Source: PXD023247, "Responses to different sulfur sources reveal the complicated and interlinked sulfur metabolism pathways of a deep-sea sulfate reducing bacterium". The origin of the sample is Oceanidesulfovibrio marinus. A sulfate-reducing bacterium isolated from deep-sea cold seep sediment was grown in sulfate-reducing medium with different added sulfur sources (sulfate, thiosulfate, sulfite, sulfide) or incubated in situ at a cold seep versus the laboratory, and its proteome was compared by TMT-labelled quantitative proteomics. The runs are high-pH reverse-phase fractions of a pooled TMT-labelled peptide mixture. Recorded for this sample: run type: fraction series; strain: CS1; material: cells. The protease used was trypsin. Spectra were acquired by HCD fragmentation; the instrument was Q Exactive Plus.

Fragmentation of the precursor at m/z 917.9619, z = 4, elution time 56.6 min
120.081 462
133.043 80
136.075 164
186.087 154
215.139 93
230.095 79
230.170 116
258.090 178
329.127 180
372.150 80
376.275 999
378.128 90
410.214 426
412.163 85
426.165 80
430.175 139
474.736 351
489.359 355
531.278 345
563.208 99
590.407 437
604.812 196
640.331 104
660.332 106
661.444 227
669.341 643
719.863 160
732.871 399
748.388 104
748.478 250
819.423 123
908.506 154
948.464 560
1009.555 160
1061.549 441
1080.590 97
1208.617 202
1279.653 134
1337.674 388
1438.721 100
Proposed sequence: [TMT6plex]-M[Oxidation]VGTNAELFANADFDYIITPC[Carbamidomethyl]ATC[Carbamidomethyl]SATLK[TMT6plex] (confidence 99%)
Chemical formula: C155[13C]8H256N36[15N]2O51S3
Precursor mass error: +5.6 ppm
Intensity explained: 79%
Cleavages seen: 16 of 28
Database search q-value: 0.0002
Protein: Glycolate oxidase iron-sulfur subunit (DQK91_10495, A0A6P1ZFR7)
Position in protein: 243-271
Species: Oceanidesulfovibrio marinus
Precursor neutral mass: 3667.818 Da
Order not shown by the fragments: M1-N5, N11-I18, P20-C21
Labelled peaks:
- 376.275: y1
- 489.359: y2
- 590.407: y3
- 661.444: y4
- 748.478: y5
- 908.506: y6
- 1009.555: y7
- 1080.590: y8
- 1337.674: y10
- 669.341: y10^2
- 1438.721: y11
- 719.863: y11^2
- 748.388: b5
- 819.423: b6
- 948.464: b7
- 1061.549: b8
- 1208.617: b9
- 1279.653: b10
- 660.332: y10-18^2
- 186.087: int(NA)
- 215.139: int(IT)
- 230.095: int(PC[Carbamidomethyl]-28)
- 258.090: int(PC[Carbamidomethyl])
- 329.127: int(PC[Carbamidomethyl]A)
- 372.150: int(ANAD)
- 378.128: int(DFD)
- 426.165: int(FDY)
- 430.175: int(TPC[Carbamidomethyl]A)
- 120.081: imm F
- 133.043: imm C(cam)
- 136.075: imm Y
- 230.170: cleaved tag